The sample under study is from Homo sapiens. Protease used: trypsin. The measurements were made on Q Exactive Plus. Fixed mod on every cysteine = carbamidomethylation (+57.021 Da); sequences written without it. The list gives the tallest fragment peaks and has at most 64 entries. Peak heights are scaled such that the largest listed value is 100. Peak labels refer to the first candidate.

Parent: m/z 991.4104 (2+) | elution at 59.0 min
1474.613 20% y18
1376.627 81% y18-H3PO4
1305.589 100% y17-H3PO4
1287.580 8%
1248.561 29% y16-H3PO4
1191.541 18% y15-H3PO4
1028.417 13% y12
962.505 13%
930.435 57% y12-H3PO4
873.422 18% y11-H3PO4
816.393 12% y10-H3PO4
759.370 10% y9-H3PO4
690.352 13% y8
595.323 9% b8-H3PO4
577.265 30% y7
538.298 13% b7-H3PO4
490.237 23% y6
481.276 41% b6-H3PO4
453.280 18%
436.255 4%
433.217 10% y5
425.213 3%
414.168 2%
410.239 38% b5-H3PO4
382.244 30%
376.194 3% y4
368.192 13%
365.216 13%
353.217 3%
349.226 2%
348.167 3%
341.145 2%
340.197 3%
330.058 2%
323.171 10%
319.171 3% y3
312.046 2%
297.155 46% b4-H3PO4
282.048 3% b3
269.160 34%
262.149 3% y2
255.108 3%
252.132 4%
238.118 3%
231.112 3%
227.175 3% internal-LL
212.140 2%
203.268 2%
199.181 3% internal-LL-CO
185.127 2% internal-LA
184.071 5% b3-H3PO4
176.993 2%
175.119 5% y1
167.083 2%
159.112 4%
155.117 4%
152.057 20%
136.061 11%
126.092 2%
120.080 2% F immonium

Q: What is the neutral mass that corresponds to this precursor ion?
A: 1980.806 Da, found by subtracting 1.00728 from the m/z and multiplying the difference by 2.

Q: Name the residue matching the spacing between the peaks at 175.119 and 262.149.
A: Spacing 87.030 -> serine (S), residue mass 87.032.

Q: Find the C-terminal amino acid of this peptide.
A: Arginine, R.

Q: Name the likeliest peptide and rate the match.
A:
1) GGS[Phospho]LLAGGGGFGGGS[Phospho]LSGGGGSR	confident